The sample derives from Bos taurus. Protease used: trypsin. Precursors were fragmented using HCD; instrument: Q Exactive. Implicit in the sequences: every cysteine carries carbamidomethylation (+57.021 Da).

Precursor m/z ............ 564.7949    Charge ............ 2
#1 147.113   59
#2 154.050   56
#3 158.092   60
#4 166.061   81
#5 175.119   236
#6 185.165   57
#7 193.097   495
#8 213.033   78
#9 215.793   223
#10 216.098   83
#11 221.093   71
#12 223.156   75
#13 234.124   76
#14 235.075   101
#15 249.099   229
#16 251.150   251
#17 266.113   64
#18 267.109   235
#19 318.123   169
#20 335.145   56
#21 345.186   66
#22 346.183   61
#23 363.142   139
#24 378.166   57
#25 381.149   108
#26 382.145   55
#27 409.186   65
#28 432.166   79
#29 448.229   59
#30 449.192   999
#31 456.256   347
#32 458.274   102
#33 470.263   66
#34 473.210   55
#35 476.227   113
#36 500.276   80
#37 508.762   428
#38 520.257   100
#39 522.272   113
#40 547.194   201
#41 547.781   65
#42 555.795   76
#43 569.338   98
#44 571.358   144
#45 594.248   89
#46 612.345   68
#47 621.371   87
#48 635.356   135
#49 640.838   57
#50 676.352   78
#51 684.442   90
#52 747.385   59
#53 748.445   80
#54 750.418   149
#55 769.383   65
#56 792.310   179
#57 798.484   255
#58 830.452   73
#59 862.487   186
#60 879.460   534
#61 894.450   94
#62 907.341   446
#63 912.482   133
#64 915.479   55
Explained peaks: 158.092: y1-NH3, 175.119: y1, 249.099: b2-H2O, 267.109: b2, 345.186: y3-CH4SO, 363.142: b3-H2O, 381.149: b3, 409.186: y3, 458.274: y4-CH4SO, 476.227: b4-H2O, 500.276: y8++, 522.272: y4, 555.795: precursor-H2O++, 571.358: y5-CH4SO, 635.356: y5, 684.442: y6-CH4SO, 748.445: y6, 798.484: y7-CH4SO, 862.487: y7
Sequences that fit:
1. EHNLLLSM(ox)R, 99%
Chemical formula: C47H81N15O15S; Precursor error: -0.4 ppm; Bonds covered: 7 of 8; Protein: Fatty acid synthase (FASN, Q71SP7); Position in protein: 2171-2179; Organism: Bos taurus
Probable second peptide in the scan: SM(ox)FAGVPTM(ox)R (2+), giving 235.075: b2, 382.145: b3, 520.257: y4, 747.385: y7, 894.450: y8